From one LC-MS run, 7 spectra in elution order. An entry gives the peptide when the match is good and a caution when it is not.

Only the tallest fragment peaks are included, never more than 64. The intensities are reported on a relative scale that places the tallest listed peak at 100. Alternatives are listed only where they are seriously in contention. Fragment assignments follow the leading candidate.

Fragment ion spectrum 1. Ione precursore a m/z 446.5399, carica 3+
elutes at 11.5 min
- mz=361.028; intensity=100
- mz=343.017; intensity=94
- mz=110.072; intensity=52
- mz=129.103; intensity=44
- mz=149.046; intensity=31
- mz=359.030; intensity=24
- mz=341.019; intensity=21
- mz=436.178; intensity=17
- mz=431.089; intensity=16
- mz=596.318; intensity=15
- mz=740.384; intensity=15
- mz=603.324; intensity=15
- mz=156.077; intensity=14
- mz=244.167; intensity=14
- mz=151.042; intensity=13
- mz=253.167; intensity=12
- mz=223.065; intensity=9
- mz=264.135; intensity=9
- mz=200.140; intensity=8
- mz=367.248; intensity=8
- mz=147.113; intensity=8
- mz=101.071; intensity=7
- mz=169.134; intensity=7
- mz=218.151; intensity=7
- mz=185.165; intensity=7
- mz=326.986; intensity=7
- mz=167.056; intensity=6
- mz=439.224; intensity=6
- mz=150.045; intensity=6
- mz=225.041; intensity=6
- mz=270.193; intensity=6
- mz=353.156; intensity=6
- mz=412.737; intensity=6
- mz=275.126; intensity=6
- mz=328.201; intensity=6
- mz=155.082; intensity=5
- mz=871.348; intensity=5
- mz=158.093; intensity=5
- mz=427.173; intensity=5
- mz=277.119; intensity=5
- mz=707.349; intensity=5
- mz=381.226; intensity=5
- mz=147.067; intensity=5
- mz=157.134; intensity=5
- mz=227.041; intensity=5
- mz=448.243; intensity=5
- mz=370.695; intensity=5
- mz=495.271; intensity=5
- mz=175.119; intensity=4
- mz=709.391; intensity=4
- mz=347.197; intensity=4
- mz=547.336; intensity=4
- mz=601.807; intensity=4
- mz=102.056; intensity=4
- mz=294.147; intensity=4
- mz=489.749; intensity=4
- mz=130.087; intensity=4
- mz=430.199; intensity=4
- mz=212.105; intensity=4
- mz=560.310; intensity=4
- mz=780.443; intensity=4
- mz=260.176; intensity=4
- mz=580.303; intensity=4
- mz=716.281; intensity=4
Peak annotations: immonium H 110.072, y1 156.077, b2 212.105, y2-H2O 275.126, b3-NH3 294.147, y7-H2O++ 427.173, y3 430.199, y7++ 436.178, y7 871.348
Assignment: NPVGVPNDDHHH
Probability correct: 35%

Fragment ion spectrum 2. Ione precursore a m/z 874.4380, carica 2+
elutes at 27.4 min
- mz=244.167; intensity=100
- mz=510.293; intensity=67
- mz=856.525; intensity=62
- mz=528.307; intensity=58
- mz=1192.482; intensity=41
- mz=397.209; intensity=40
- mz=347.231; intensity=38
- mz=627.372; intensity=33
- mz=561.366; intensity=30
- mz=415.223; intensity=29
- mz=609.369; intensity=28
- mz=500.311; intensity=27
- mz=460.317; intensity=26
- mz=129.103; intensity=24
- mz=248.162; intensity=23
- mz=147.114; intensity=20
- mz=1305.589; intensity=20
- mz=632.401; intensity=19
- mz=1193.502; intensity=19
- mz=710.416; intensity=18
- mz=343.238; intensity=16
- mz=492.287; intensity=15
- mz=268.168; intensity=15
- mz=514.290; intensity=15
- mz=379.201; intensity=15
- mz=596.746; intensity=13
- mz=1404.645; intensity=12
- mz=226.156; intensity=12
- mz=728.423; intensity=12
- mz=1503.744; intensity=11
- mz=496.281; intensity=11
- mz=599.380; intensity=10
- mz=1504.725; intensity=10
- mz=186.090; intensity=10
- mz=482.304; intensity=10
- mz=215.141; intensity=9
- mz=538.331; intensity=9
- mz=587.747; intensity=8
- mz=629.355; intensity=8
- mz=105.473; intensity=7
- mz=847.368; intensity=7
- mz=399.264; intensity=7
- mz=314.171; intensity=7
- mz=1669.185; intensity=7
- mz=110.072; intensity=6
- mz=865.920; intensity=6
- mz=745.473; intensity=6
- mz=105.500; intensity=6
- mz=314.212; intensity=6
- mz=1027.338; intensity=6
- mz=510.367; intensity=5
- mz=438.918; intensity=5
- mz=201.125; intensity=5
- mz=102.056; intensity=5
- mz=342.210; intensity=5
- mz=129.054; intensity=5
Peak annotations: immonium E 102.056, y1-H2O 129.103, y1 147.114, b2 186.090, y2-H2O 226.156, y2 244.167, y3 343.238, b11-H2O++ 587.747, b11++ 596.746, b8 847.368, b11 1192.482, b12 1305.589, b13 1404.645
Assignment: NATGMKEDETDIVVPK via the M+1 peak
Probability correct: 90%
Chemical formula: C73H123N19O28S
From protein: Inner membrane assembly complex subunit 22 (INA22, P40576)

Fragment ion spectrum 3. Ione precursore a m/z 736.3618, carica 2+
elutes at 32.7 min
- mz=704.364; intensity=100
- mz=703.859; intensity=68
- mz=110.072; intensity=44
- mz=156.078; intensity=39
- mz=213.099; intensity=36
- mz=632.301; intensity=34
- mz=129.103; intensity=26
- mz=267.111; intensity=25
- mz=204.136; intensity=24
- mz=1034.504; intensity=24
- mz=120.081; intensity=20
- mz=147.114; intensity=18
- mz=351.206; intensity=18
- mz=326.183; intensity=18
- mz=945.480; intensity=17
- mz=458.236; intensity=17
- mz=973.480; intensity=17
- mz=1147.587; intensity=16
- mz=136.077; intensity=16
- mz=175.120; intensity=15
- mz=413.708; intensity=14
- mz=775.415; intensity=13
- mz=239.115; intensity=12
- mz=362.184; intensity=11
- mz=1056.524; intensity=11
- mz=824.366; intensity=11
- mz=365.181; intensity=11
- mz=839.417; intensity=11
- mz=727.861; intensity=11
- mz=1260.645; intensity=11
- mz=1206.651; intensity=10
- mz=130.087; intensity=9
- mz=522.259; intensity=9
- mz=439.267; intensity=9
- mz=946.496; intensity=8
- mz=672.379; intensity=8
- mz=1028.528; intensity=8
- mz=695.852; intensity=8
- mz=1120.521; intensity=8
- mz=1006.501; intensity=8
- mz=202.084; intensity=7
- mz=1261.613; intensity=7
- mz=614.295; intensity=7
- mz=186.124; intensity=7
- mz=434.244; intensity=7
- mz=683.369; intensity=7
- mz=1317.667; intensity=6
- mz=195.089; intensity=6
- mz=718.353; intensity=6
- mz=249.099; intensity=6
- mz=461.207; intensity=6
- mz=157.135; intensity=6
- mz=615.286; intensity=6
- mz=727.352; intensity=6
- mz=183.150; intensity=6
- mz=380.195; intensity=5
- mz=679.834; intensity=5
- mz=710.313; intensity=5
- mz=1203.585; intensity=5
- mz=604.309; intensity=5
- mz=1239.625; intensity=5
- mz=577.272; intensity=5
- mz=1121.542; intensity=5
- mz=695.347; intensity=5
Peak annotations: immonium F 120.081, y1-H2O 129.103, y1-NH3 130.087, y1 147.114, y2-H2O 186.124, y2 204.136, b3-NH3 326.183, y3 351.206, b7++ 365.181, b8++ 413.708, y4-CH4SO 434.244, b4 458.236, a6 604.309, b6-H2O 614.295, b6-NH3 615.286, b6 632.301, precursor-CH4SO++ 703.859, precursor-CH4SO++ iso1 704.364, precursor-NH3++ 727.352, y7-CH4SO 775.415, y7 839.417, a9 945.480, b9 973.480, b10-CH4SO 1056.524, b10 1120.521, b11-CH4SO 1203.585
Assignment: RVSDSSPPFM(+15.99)FGK via the M+1 peak
Probability correct: 99%
Chemical formula: C65H99N17O20S
From protein: Fatty aldehyde dehydrogenase HFD1 (HFD1, Q04458)

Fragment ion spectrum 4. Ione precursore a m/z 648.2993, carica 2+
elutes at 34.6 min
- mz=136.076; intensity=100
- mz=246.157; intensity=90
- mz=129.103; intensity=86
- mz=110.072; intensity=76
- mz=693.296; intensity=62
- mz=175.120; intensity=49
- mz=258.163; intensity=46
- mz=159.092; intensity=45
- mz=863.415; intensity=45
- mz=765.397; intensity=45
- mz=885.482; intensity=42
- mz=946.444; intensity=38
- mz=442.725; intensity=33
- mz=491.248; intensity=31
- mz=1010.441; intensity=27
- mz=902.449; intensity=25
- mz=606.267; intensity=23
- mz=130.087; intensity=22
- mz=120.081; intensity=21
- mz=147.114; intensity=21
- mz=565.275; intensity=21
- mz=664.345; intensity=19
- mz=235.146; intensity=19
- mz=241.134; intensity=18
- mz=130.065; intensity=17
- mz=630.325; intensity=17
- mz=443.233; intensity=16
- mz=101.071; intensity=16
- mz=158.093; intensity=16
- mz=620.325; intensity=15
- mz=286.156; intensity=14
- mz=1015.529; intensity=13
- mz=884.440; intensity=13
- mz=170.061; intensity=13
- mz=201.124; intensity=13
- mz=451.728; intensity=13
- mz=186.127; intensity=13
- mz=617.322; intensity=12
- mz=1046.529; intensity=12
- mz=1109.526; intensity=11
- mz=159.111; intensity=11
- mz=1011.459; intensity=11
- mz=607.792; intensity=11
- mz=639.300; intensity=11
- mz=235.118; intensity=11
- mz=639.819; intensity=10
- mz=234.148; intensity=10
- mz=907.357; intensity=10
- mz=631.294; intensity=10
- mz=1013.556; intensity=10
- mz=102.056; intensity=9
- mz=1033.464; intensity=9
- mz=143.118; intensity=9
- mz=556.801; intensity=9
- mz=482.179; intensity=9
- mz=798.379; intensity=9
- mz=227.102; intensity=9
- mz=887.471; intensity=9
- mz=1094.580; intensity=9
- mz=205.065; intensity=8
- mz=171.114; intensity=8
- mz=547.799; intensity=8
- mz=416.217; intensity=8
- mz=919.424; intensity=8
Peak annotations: immonium Q 101.071, y1-NH3 158.093, immonium W 159.092, y1 175.120, a2 258.163, b2 286.156, y4 491.248, y5 606.267, precursor-H2O++ 639.300, y6 693.296, b8-CH4SO 798.379, y8 863.415, y9-CH4SO 946.444, y9 1010.441, y10 1109.526
Assignment: WVM(+15.99)GLSN(+0.98)GQMR
Probability correct: 98%
Chemical formula: C54H86N16O17S2
From protein: Uncharacterized ABC transporter ATP-binding protein YDR061W (YDR061W, Q12298)

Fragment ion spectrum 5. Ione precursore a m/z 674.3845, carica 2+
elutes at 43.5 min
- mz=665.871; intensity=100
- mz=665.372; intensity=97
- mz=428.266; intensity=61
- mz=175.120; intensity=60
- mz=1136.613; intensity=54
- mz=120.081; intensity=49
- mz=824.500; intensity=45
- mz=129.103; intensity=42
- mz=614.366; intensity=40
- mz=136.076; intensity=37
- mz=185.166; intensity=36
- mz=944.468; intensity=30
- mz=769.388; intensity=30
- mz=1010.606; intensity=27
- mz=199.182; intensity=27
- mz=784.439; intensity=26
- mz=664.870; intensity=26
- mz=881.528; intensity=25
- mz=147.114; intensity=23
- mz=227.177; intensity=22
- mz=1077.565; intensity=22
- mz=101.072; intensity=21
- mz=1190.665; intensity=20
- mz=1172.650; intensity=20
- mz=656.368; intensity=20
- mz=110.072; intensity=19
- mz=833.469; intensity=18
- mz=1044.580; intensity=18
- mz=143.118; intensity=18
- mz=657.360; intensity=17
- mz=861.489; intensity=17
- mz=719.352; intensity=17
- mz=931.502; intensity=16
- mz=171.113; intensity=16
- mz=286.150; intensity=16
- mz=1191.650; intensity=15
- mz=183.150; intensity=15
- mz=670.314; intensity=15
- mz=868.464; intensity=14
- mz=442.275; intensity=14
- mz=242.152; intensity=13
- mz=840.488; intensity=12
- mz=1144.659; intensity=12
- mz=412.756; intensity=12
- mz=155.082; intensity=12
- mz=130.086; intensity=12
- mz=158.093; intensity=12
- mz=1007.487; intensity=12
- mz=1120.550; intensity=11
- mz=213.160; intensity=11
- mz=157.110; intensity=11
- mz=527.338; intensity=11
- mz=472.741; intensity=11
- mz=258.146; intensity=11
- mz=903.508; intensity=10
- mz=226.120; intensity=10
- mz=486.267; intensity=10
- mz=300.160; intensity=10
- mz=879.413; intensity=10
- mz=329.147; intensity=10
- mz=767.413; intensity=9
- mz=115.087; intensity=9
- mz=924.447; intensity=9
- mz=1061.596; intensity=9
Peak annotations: immonium Q 101.072, immonium F 120.081, y1-H2O 157.110, y1-NH3 158.093, y1 175.120, y2-NH3 286.150, b4 486.267, b6 656.368, precursor-H2O++ 664.870, precursor-NH3++ 665.372, precursor-NH3++ iso1 665.871, b7-NH3 767.413, b7 784.439, y7 861.489, a8 903.508, b8 931.502, b9 1044.580, y9 1077.565, b10 1172.650, y10 1190.665
Assignment: RLSEGLQFLQR via the M+1 peak
Probability correct: 99%
Chemical formula: C59H99N19O17
From protein: Glutamate--tRNA ligase, mitochondrial (MSE1, P48525)

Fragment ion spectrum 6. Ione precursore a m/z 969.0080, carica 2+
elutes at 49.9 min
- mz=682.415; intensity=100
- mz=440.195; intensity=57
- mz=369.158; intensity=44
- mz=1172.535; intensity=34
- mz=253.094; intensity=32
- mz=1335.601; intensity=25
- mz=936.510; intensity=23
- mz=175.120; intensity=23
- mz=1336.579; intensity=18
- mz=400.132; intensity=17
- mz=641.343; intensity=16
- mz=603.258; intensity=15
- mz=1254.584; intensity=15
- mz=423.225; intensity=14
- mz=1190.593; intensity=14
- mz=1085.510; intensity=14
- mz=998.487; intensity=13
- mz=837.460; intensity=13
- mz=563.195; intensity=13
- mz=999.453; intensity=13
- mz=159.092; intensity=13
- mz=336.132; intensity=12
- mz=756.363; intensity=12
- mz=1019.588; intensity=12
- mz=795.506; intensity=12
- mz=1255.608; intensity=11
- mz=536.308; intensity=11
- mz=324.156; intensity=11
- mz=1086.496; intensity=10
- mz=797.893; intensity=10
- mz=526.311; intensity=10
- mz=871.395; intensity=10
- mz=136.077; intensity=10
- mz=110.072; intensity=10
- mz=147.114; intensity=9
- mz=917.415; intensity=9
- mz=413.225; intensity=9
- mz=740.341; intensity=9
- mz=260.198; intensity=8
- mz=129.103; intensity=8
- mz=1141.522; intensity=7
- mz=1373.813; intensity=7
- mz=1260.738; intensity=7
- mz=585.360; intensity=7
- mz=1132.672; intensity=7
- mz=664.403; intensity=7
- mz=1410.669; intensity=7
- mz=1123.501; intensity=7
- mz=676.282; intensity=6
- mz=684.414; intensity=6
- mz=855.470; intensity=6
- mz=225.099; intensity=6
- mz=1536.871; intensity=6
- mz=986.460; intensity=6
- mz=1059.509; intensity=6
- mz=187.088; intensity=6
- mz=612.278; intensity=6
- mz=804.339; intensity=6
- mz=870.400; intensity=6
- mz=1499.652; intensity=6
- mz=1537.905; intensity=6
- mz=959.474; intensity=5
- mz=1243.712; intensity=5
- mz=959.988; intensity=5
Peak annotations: immonium H 110.072, y1-H2O 129.103, immonium Y 136.077, y1 147.114, a2 225.099, b2 253.094, y2 260.198, internal-PPE 324.156, b3-CH4SO 336.132, b3 400.132, internal-PPEV 423.225, internal-PPEVL 536.308, b4 563.195, y5 585.360, b5-CH4SO 612.278, y6-H2O 664.403, b5 676.282, y6 682.415, b6-CH4SO 740.341, y7 795.506, b6 804.339, b7 917.415, precursor-CH4SO++ 936.510, precursor-NH3++ 959.988, b8-H2O 986.460, y9 1019.588, b9-H2O 1123.501, y10 1132.672, b9 1141.522, b10-CH4SO 1190.593, y11-NH3 1243.712, b10 1254.584, y11 1260.738, y12 1373.813, y13 1536.871
Assignment: DHM(+15.99)YLQLSHLPPEVLK via the M+1 peak
Probability correct: 99%
Chemical formula: C88H138N22O25S
From protein: Succinate dehydrogenase [ubiquinone] flavoprotein subunit, mitochondrial (SDH1, Q00711)

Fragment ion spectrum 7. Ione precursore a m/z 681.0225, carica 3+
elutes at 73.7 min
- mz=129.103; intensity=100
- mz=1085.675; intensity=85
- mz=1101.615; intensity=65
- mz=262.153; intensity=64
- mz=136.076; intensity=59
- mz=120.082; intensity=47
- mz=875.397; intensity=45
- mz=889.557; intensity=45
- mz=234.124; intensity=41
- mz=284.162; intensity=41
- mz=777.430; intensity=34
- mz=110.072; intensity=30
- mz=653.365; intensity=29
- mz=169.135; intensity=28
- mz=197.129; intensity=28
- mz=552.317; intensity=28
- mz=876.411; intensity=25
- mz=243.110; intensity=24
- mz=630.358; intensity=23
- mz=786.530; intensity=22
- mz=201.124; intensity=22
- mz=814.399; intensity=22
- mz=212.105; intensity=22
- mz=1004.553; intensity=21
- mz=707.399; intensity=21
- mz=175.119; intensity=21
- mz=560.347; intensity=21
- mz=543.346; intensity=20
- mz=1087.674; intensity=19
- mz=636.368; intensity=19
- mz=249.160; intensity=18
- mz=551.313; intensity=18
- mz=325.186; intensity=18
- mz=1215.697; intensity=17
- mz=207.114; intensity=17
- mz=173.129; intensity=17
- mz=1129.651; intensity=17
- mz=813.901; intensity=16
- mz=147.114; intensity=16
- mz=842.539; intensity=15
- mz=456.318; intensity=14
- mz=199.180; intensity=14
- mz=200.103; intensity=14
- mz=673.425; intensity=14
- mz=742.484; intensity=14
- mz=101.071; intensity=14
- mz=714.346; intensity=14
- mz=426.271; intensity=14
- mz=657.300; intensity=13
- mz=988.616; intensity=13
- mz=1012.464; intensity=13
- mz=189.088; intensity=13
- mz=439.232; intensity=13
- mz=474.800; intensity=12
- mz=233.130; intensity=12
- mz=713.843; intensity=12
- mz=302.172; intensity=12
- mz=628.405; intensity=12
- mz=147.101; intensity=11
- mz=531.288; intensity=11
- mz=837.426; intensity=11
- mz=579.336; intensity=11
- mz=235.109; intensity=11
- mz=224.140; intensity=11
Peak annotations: immonium Q 101.071, immonium H 110.072, y1 175.119, b2 189.088, y2 262.153, b3-H2O 284.162, b3 302.172, y11++ 657.300, y12++ 713.843, y12++ iso1 714.346, y14++ 813.901, y14++ iso1 814.399, y7 875.397, y8 1012.464
Assignment: STLLSLLTAEHPQSWN(+0.98)SR
Probability correct: 98%
Chemical formula: C89H141N25O30
From protein: Uncharacterized ABC transporter ATP-binding protein YDR061W (YDR061W, Q12298)

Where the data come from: The sample was taken from Saccharomyces cerevisiae. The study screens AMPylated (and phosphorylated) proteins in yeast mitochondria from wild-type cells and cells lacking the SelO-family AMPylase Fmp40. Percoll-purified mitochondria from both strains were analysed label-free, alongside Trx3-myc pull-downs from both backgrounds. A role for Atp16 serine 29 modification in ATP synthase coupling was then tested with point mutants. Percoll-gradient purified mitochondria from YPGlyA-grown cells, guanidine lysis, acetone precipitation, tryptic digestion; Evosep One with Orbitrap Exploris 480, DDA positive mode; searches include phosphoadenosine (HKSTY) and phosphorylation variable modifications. The digesting enzyme was trypsin. The method of fragmentation was HCD.